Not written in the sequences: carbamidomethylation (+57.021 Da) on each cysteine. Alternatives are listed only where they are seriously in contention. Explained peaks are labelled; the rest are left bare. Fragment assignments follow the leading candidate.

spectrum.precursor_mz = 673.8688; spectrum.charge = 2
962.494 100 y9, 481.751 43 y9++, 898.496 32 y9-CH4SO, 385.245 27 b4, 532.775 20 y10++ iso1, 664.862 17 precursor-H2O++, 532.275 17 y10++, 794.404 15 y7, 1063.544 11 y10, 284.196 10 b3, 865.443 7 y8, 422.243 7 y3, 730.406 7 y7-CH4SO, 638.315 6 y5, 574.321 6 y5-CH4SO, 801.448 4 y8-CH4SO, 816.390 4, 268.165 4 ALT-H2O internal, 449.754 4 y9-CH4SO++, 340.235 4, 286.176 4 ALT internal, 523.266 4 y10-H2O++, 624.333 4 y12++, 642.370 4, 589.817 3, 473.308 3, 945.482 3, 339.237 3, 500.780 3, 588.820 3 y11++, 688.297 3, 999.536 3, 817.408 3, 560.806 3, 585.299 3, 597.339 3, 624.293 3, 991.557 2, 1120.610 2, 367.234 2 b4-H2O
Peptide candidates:
- VALTPAGVSEM(ox)KK 99%
Mods: oxidation on M11
Calculated mass: 1345.7275 Da
Mass error: -3.3 ppm
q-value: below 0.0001
Precursor neutral mass: 1345.723 Da

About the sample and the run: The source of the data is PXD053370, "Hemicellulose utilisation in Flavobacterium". The biological material was derived from Flavobacterium sp. F52. The sample: strain: DSM2064 (UW101); material: whole cells; medium: minimal A medium with glucose. Digestion of the proteins employed trypsin. Spectra were acquired on Orbitrap Fusion.